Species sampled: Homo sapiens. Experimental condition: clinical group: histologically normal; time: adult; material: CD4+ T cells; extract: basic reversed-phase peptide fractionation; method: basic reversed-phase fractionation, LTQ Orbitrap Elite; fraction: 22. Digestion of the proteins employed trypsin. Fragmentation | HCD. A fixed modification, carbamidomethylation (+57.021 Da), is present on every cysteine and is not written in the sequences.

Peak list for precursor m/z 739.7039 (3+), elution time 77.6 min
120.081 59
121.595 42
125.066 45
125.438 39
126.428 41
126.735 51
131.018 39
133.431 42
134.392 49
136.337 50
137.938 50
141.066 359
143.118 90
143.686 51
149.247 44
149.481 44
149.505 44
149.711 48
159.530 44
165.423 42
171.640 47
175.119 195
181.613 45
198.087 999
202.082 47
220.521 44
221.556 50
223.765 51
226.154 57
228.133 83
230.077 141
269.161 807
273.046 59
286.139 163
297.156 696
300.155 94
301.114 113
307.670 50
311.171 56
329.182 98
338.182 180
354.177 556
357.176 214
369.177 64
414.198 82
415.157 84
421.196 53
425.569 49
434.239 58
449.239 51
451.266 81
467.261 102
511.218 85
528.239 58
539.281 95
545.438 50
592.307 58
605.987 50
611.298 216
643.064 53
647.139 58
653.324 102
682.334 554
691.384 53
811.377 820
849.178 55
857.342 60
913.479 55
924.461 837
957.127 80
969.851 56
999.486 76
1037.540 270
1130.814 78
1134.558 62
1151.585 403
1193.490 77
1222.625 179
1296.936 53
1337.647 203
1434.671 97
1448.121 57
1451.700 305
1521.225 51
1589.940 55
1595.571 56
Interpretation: (carb)-PGVGLDAINDANLLEACIYR
ID confidence: 0.99
Elemental formula: C95H153N27O32S
Share of listed intensity explained: 75%
Bond coverage: 18 of 19
Protein match: Farnesyl pyrophosphate synthase (FDPS, P14324)
Position in protein: 188-207
Organism: Homo sapiens
Measured neutral mass: 2216.090 Da
Order not fixed by the main ion series: D6-A7
Annotation: y1 +R 175.119, y2 +Y 338.182, y3 +I 451.266, y4 +C 611.298, y5 +A 682.334, y6 +E 811.377, y7 +L 924.461, y8 +L 1037.540, y9 +N 1151.585, y10 +A 1222.625, y11 +D 1337.647, y12 +N 1451.700, b1 +(carb)-P 141.066, b2 +G 198.087, b3 +V 297.156, b4 +G 354.177, b5 +L 467.261, b7 +DA 653.324, y3-NH3 434.239, y9-NH3 1134.558, y12-NH3 1434.671, a3 269.161, int(ND-CO) 202.082, int(IN) 228.133, int(ND) 230.077, int(GLD) 286.139, int(LDA) 300.155, int(NDA) 301.114, int(GLDA) 357.176, int(DAIN) 414.198, int(NDAN) 415.157